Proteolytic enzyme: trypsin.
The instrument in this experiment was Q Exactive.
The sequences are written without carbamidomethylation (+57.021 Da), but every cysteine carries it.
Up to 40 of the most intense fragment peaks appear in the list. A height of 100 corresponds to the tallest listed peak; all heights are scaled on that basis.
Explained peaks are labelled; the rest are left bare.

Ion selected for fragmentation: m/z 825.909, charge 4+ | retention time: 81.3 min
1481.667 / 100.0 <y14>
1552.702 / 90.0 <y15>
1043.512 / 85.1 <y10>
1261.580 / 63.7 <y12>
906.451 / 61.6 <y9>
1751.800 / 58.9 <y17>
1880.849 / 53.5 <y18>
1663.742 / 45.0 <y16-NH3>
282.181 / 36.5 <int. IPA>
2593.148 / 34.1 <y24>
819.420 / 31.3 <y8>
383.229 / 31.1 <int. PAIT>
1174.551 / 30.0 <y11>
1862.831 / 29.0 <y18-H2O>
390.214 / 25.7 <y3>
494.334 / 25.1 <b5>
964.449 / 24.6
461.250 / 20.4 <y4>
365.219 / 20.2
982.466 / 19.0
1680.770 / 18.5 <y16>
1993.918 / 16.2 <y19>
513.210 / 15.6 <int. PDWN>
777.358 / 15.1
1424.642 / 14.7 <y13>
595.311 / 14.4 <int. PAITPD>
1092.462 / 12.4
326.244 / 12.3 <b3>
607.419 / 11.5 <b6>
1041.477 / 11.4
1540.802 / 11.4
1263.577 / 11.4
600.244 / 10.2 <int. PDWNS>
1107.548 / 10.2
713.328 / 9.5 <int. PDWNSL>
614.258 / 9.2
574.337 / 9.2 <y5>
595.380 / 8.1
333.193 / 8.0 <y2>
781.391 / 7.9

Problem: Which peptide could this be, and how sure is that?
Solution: VLIPAITPDWNSLEAQAGYSMHSGGMLAGWK
Est. probability: 0.99

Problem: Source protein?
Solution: NAD(P)-dependent alcohol dehydrogenase (adh, A0A0B7H1Q9, Treponema phagedenis), residues 81 to 111.

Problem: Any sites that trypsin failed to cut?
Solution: The peptide contains none.

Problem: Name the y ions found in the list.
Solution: y2, y3, y4, y5, y8, y9, y10, y11, y12, y13, y14, y15, y16, y17, y18, y19 and y24.